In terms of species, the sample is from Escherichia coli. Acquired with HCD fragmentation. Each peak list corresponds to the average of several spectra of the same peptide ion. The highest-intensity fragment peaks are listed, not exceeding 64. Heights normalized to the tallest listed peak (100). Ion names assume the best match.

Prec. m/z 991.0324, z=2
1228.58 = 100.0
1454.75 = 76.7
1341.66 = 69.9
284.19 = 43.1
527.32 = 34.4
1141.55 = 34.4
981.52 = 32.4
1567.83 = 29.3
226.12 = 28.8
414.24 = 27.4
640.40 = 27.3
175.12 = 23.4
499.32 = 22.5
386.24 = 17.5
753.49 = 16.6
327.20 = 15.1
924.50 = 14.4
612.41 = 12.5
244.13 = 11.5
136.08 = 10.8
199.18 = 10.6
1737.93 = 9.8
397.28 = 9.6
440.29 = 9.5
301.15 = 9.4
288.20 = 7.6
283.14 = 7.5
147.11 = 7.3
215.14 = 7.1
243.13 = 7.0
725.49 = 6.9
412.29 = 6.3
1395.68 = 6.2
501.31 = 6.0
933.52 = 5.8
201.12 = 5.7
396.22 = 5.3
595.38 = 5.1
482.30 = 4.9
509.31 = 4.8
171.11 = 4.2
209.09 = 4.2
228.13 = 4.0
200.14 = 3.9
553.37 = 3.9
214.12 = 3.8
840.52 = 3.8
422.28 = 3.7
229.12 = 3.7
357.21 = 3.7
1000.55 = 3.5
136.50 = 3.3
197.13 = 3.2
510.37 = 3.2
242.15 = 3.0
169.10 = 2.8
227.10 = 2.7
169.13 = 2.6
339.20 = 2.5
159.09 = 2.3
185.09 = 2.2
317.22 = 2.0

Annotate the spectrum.
mz,ion
175.12,y1
288.20,y2
501.31,y4
924.50,y7
981.52,y8
1141.55,y9
1228.58,y10
1341.66,y11
1454.75,y12
1567.83,y13
1737.93,y15
933.52,y16^2
244.13,b2
301.15,b3
414.24,b4
527.32,b5
640.40,b6
753.49,b7
840.52,b8
1000.55,b9
226.12,b2-H2O
227.10,b2-NH3
283.14,b3-H2O
396.22,b4-H2O
509.31,b5-H2O
386.24,a4
499.32,a5
612.41,a6
725.49,a7
171.11,int. GL
201.12,int. LS
214.12,int. NV
284.19,int. GLI
327.20,int. NVL
397.28,int. GLIL
412.29,int. KGLI
136.08,immonium Y

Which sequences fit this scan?
1. DKGLILLSC[Carbamidomethyl]GPYYNVLR - secure

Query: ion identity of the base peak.
Ion y10 is the peak at m/z 1228.58: the last 10 residues (SCGPYYNVLR), charge 1+.

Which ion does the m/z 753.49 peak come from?
The peak at m/z 753.49 comes from b7, that is, the first 7 residues (DKGLILL), charge 1+.

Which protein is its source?
4-aminobutyrate aminotransferase GabT (gabT, P22256), residues 382 to 398.